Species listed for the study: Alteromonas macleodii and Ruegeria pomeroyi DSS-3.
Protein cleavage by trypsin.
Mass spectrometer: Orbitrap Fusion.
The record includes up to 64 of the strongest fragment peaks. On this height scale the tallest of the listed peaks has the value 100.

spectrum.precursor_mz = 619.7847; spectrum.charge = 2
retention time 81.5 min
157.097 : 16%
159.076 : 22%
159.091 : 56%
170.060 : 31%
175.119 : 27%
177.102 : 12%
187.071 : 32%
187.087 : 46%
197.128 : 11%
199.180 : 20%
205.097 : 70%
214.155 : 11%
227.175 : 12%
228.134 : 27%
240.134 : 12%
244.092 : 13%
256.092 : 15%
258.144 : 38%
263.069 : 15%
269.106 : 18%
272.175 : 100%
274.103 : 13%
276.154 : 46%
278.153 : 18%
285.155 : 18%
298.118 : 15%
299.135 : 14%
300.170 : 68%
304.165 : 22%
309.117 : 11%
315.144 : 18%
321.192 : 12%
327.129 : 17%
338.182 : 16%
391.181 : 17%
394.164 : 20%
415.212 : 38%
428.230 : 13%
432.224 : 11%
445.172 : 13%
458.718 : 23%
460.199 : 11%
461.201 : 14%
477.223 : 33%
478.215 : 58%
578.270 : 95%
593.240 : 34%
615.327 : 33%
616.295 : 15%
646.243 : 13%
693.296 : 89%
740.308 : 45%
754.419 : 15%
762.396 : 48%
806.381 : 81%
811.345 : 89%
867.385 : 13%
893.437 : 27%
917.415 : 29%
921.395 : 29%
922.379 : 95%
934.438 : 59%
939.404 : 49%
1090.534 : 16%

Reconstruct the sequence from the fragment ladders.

Precursor neutral mass is 1237.555 Da (m/z 619.7847, charge state 2+).

The y series goes from the C-terminus, and its starting value is water plus a proton (19.018):
y2 276.154: +257.136 = possibly A + W, or E + K, or R + T
y3 391.181: +115.027 = D
y4 478.215: +87.034 = S
y5 593.240: +115.025 = D
y6 740.308: +147.068 = F
y7 811.345: +71.037 = A
y8 939.404: +128.059 = Q
Taking the last y ion from MH+ leaves 299.16 = possibly L/I + W

We read the b series from the N-terminus, starting from a proton (1.007):
b2 300.170: +299.163 = possibly L/I + W
b3 428.230: +128.060 = Q

Together the steps give <gap 299.163>QAFDSD<gap 257.136>, with each open stretch written as its mass.

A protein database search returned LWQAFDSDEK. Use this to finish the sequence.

Gap 299.163 -> LW (299.163)
Gap 257.136 -> EK (257.138)
Calculated mass 1237.562 Da; observed 1237.555 Da.

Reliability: 0.99
Annotated peaks:
mz,ion
159.09,immonium W
258.14,y2-18
272.18,a2
276.15,y2
300.17,b2
391.18,y3
428.23,b3
460.20,y4-18
461.20,y8-18^2
478.22,y4
593.24,y5
740.31,y6
811.35,y7
921.40,y8-18
922.38,y8-17
939.40,y8